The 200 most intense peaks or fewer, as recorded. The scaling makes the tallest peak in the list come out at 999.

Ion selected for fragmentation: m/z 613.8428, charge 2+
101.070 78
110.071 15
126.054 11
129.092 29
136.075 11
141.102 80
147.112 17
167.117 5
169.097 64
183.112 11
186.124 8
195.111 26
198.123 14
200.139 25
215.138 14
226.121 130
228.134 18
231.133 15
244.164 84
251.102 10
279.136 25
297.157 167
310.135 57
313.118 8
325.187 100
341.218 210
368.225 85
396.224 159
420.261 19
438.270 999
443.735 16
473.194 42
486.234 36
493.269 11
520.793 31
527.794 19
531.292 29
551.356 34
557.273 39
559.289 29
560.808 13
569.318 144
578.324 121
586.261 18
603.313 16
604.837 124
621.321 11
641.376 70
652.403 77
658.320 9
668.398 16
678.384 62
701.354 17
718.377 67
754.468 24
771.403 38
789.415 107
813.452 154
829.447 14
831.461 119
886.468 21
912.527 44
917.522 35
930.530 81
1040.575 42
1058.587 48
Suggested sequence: no reliable match

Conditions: Digestion of the proteins employed trypsin. Measurements were performed with LTQ Orbitrap Elite as the instrument.